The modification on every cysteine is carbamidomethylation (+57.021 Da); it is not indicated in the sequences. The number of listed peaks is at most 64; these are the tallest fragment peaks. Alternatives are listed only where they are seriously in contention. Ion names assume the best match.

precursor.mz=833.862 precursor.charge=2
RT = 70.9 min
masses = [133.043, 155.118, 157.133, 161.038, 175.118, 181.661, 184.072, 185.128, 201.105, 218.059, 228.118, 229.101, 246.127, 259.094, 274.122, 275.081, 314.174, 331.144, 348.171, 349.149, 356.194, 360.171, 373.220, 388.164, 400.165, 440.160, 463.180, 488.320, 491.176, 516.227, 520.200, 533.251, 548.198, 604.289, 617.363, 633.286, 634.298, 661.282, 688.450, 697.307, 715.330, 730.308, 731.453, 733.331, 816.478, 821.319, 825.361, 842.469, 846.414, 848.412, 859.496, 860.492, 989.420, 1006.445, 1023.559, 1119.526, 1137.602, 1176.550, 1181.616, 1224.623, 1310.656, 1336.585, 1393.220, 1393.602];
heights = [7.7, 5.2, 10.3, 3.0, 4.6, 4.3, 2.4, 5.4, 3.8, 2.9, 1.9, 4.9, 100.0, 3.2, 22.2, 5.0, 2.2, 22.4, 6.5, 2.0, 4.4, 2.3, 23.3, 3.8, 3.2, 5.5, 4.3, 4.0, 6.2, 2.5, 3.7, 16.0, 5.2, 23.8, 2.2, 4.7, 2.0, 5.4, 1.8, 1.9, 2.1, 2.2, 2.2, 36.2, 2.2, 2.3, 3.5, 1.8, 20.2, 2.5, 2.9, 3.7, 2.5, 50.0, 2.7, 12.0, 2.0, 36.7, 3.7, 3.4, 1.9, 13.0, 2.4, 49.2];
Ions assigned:
y1: 175.118
y3: 373.220
y4: 533.251
y5: 604.289
y6: 733.331
y7: 846.414
y8: 1006.445
y9: 1119.526
y10: 1176.550
y11: 1336.585
y12: 1393.602
y12(2+): 697.307
b2: 274.122
b3: 331.144
b4: 491.176
b5: 548.198
b6: 661.282
b7: 821.319
y3-NH3: 356.194
y4-NH3: 516.227
y8-NH3: 989.420
a1: 133.043
a2: 246.127
a4: 463.180
a5: 520.200
a6: 633.286
internal GC: 218.059
internal GCG: 275.081
internal IEA: 314.174
internal IGCG: 388.164
First choice: CIGCGLCIEACPTR 99%
Mods: only the fixed ones
Formula: C65H111N21O22S4
Calculated monoisotopic mass: 1665.7095 Da
Bonds covered: 11 of 13
Organism: Mycobacterium tuberculosis
Precursor neutral mass: 1665.709 Da
Order not fixed by the main ion series: C1-I2, P12-T13

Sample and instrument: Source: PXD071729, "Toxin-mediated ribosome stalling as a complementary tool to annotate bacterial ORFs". The sample derives from Mycobacterium tuberculosis H37Rv. Proteolysis was carried out with trypsin. Acquisition was done on Orbitrap Eclipse.